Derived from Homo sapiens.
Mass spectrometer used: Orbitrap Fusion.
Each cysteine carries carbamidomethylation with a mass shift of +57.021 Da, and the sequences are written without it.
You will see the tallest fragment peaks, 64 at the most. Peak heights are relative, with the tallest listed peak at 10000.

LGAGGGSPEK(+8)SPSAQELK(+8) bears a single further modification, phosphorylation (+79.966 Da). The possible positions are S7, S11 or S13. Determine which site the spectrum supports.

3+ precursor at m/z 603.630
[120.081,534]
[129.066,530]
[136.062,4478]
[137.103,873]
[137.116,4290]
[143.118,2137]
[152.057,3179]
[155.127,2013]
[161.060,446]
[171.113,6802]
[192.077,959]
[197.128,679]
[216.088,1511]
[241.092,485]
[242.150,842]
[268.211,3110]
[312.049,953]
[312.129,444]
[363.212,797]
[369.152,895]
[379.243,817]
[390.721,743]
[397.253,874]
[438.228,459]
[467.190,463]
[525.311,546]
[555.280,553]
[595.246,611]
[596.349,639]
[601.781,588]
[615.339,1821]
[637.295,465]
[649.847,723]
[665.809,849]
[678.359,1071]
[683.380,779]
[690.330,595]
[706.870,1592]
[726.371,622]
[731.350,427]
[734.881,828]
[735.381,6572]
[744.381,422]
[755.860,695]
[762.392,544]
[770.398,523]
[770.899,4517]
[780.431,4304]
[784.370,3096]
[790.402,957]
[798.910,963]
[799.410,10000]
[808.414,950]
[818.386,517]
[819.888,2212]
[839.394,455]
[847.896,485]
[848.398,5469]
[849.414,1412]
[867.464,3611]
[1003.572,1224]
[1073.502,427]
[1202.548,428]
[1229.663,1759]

Localized to S7: LGAGGGS(ph)PEK(+8)SPSAQELK(+8). Modification at S7 explains y11^2 at 615.339, y8 at 867.464 and y11 at 1229.663; modification at S11 does not. The assignment to S7 agrees with y11^2 at 615.339, y7 at 780.431 and y8 at 867.464, while the assignment to S13 does not.

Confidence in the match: very high
Interpreted peaks:
mz,ion
155.127,y1
268.211,y2
397.253,y3
525.311,y4
596.349,y5
683.380,y6
780.431,y7
390.721,y7^2
867.464,y8
1003.572,y9
1229.663,y11
615.339,y11^2
755.860,y14^2
784.370,y15^2
819.888,y16^2
848.398,y17^2
171.113,b2
242.150,b3
137.116,y1-H2O
379.243,y3-H2O
649.847,y12-H3PO4^2
690.330,y12-NH3^2
678.359,y13-H3PO4^2
706.870,y14-H3PO4^2
735.381,y15-H3PO4^2
770.899,y16-H3PO4^2
799.410,y17-H3PO4^2
839.394,y17-H2O^2
143.118,a2
129.066,internal GA
363.212,internal PEK(+8)